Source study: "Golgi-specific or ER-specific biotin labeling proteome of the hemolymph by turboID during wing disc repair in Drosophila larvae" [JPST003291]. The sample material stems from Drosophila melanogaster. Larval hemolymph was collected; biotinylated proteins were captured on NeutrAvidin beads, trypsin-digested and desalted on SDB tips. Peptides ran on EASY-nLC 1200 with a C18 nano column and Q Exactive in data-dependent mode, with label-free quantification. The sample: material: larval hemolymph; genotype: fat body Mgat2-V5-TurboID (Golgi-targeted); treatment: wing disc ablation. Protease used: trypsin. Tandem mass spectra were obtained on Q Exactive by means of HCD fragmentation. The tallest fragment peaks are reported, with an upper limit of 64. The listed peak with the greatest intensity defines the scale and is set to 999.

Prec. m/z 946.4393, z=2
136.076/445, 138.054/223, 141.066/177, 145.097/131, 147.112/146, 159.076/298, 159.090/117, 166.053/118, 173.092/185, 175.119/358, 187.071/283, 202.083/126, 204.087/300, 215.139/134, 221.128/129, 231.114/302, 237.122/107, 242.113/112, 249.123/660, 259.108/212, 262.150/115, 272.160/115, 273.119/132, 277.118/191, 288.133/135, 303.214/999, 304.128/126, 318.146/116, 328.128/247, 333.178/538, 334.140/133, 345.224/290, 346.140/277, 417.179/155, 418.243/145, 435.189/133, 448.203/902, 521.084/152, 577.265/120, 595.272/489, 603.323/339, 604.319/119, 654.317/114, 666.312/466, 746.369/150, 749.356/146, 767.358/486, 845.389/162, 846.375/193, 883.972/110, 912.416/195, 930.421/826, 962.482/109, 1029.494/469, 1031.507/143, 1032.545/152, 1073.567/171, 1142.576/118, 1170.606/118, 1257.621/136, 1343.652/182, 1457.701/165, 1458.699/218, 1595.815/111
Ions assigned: 136.076 imm Y | 141.066 internal SA-H2O | 145.097 internal TA-CO | 147.112 y1 | 159.076 internal SA | 173.092 internal TA | 187.071 internal GE | 202.083 internal NS | 249.123 a2 | 259.108 b2-H2O | 273.119 internal SAN | 277.118 b2 | 333.178 y3 | 334.140 internal AFN[Deamidated] | 346.140 b3-H2O | 417.179 b4-H2O | 435.189 b4 | 448.203 y4 | 577.265 y5-H2O | 595.272 y5 | 666.312 y6 | 749.356 y7-H2O | 767.358 y7 | 845.389 b8-H2O | 846.375 b8-NH3 | 912.416 y8-H2O | 930.421 y8 | 1029.494 y9 | 1142.576 y10 | 1343.652 y12 | 1457.701 y13 | 1458.699 y13 iso1
Putative peptide: EFSANSNLVYTAFN[Deamidated]GEK
Chance of being right: 0.99
Next best: n/a
Modified residues: deamidation on N14; Elemental formula: C84H122N20O30; Monoisotopic mass: 1890.8636 Da; Precursor error: +0.3 ppm; Matched intensity: 60%; Bonds covered: 12 of 16; Source protein: Apolipophorins (apolpp, Q9V496); Residues: 1594-1610